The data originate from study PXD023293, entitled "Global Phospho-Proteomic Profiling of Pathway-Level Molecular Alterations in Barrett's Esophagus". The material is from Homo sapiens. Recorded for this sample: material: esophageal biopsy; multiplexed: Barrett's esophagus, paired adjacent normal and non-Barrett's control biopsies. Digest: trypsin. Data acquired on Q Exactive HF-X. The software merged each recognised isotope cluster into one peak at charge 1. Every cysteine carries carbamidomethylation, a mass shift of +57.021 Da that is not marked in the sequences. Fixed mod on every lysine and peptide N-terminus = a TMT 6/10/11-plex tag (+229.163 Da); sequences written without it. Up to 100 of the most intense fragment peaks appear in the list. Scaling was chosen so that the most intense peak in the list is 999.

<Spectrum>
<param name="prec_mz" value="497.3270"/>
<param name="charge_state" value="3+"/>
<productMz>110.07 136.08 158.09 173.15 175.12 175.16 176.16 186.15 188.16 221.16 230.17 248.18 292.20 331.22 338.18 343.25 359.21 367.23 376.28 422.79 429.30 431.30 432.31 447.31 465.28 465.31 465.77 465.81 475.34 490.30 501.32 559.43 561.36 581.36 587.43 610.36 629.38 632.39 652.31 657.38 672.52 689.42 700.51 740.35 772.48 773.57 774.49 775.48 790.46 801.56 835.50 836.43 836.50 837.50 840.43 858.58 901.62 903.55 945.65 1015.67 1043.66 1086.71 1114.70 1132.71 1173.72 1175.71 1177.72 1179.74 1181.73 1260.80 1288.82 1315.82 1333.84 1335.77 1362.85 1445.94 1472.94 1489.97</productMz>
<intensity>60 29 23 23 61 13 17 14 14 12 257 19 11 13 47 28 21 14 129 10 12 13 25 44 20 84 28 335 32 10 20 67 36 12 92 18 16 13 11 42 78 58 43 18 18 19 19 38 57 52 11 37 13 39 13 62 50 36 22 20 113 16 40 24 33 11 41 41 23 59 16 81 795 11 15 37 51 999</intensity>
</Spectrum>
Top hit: KLGTAGQK
Match confidence: highly likely
Runners-up: KLSQQAK [less likely]; KLTGAGQK [less likely]
Modified residues: only the fixed ones
Formula: C58[13C]12H123N14[15N]3O17
Mass error: -0.3 ppm
Share of listed intensity explained: 41%
Cleavages seen: 5 of 7
Source protein: PH domain leucine-rich repeat-containing protein phosphatase 1 (PHLPP1, O60346)
Protein positions: 1253-1260
Species: Homo sapiens
Precursor neutral mass: 1488.959 Da
Ions assigned, taking the likeliest candidate: 230.17 -> whole tag | 376.28 -> y(1) | 465.31 -> b(5)²⁺ | 559.43 -> a(1) | 561.36 -> y(3) | 587.43 -> b(1) | 632.39 -> y(4) | 672.52 -> a(2) | 700.51 -> b(2) | 790.46 -> y(6) | 858.58 -> b(4) | 903.55 -> y(7) | 1086.71 -> a(7) | 1114.70 -> b(7) | 1489.97 -> prec